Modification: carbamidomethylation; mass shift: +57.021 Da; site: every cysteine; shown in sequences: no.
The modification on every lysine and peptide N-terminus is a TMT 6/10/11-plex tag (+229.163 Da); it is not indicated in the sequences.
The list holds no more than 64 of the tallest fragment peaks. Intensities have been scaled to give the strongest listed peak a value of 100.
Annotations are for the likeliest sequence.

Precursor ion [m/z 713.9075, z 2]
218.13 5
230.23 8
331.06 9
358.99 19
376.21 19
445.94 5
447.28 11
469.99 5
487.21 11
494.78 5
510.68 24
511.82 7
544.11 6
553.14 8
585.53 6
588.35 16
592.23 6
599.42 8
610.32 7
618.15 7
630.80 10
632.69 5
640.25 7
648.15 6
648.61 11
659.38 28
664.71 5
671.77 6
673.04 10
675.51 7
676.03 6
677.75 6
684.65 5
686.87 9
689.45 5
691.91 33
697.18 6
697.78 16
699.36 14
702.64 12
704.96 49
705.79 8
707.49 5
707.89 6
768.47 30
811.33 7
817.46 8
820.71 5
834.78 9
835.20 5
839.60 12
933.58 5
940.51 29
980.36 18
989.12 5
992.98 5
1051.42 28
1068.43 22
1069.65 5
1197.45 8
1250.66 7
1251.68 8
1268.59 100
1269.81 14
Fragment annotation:
376.21	y1 +K
447.28	y2 +A
610.32	y3 +Y
768.47	y5 +GT
839.60	y6 +A
940.51	y7 +T
1068.43	y8 +Q
358.99	b1 +E
487.21	b2 +Q
588.35	b3 +T
659.38	b4 +A
817.46	b6 +GT
980.36	b7 +Y
1051.42	b8 +A
592.23	y3-H2O
699.36	b5-NH3
331.06	a1
704.96	p-H2O^2
Possible peptides: {"EQTAGTYAK": "99%"}
Modified residues: only the fixed ones
Theoretical neutral mass: 1425.7869 Da
Precursor error: +9.5 ppm
Share of listed intensity explained: 42%
Bonds covered: 7 of 8
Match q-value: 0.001
Source protein: Uncharacterized protein YcjY (ycjY, P76049)
Taxon: Escherichia coli
Observed mass: 1425.800 Da
Order not shown by the fragments: G5-T6

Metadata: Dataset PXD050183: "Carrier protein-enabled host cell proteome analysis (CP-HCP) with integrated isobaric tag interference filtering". This one is from Escherichia coli. Sample conditions: strain: DH5-alpha; material: cell lysate digest; medium: LB broth. Peptides were produced with trypsin as the protease. The peptide ions were fragmented by CID; the mass spectrometer was Orbitrap Fusion. Fragment masses are of low resolution, good to about 0.5 m/z.